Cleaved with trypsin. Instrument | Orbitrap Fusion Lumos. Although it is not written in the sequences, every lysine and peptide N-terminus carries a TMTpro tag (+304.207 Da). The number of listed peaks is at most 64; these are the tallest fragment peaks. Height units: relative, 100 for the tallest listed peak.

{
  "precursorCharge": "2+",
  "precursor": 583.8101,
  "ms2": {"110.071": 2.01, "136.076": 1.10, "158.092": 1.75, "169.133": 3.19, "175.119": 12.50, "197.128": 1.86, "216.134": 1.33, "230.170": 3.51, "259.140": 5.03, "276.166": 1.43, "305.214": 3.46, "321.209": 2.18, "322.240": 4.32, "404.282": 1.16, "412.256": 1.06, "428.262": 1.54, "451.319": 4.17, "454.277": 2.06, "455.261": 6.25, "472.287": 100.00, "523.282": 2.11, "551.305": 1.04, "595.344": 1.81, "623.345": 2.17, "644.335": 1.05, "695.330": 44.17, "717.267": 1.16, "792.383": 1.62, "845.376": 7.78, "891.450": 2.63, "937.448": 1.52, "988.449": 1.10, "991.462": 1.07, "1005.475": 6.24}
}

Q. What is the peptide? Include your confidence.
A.
#1 W[Dioxidation]GDPVTR (90%)

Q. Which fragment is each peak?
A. 158.092 = y1-NH3 | 169.133 = int. PV-CO | 175.119 = y1 | 197.128 = int. PV | 259.140 = y2-NH3 | 276.166 = y2 | 305.214 = whole tag | 454.277 = y4-H2O | 455.261 = y4-NH3 | 472.287 = y4 | 523.282 = b1 | 644.335 = y6 | 695.330 = b3 | 792.383 = b4 | 891.450 = b5

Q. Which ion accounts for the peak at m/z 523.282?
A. The peak at m/z 523.282 is assigned to b1, which represents the first residue (W), charge 1+.

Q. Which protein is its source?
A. Vesicle-fusing ATPase (Nsf, P46460), residues 510 to 516.